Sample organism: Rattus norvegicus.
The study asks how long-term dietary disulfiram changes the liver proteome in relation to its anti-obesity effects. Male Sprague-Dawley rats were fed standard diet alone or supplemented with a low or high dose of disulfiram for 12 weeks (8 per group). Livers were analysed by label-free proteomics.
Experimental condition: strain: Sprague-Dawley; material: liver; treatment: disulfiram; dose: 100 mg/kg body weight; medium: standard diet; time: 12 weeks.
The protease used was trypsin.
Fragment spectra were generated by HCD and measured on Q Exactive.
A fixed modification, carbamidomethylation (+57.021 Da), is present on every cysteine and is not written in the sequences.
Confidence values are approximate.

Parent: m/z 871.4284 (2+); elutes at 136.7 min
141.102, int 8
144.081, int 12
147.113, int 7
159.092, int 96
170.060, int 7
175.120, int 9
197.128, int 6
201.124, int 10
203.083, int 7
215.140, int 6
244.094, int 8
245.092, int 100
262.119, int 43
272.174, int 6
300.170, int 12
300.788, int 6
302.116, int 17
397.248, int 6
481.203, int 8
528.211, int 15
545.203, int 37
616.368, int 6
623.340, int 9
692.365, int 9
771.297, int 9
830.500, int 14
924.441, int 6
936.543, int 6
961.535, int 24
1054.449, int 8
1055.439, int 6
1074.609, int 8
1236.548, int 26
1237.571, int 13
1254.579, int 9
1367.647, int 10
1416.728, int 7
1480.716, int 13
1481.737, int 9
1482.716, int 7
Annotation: 262.119: y2 +WG, 244.094: b3 +GAD, 545.203: b6 +PGM[+15.9949], 771.297: b8 +PE, 1054.449: b11 +PSV, 1254.579: b13 +LS, 1367.647: b14 +L, 1480.716: b15 +L, 481.203: b6-64, 1236.548: b13-18, 1416.728: b15-64, 201.124: internal-LS, 272.174: internal-LW-28, 300.170: internal-LW, 302.116: internal-PGM[+15.9949], 528.211: internal-PGM[+15.9949]PE, 623.340: internal-PEPSVL, 159.092: immonium W
Assignment: GADPGM[+15.9949]PEPSVLSLLWG
How sure: 0.90
Share of listed intensity explained: 55% | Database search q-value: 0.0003 | Order taken from the database: G1-D3, P4-M6, P7-E8, P9-V11, L12-S13, W16-G17